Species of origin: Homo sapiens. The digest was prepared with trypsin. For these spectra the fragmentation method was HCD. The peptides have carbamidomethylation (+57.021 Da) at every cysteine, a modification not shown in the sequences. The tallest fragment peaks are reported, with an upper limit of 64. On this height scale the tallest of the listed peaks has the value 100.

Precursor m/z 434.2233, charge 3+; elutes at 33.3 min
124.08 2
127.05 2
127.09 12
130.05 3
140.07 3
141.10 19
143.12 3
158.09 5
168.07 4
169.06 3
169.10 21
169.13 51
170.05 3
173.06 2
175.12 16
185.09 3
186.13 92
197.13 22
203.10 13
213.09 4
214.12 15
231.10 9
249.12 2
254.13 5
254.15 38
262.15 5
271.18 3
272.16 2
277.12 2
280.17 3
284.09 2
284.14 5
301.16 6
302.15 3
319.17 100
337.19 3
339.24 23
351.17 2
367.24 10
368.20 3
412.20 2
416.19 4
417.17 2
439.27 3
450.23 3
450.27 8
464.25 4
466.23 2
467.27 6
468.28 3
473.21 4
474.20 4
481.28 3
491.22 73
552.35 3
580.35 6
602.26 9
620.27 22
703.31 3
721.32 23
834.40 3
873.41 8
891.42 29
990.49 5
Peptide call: NVPVGITEGDGSR
Certainty: high
Modified residues: none
Mass error: +4.7 ppm
Cleavages seen: 10 of 12
Protein: Arf-GAP with SH3 domain, ANK repeat and PH domain-containing protein 3 (ASAP3, Q8TDY4)
Residues: 877-889
Organism: Homo sapiens
Neutral mass: 1299.648 Da
Residues the ladder does not order: N1-V2, G9-D10
Fragment assignments: y1 at 175.12, y2 at 262.15, y3 at 319.17, y5 at 491.22, y6 at 620.27, y7 at 721.32, y8 at 834.40, y9 at 891.42, y10 at 990.49, b2 at 214.12, b5 at 467.27, b6 at 580.35, y1-NH3 at 158.09, y3-H2O at 301.16, y3-NH3 at 302.15, y4-H2O at 416.19, y4-NH3 at 417.17, y5-H2O at 473.21, y5-NH3 at 474.20, y6-H2O at 602.26, y7-H2O at 703.31, y9-H2O at 873.41, a2 at 186.13, a5 at 439.27, a6 at 552.35, int VP-CO at 169.13, int GD at 173.06, int VP at 197.13, int TE-CO at 203.10, int TE-H2O at 213.09, int TE at 231.10, int PVG at 254.15, int GIT at 272.16, int PVGI at 367.24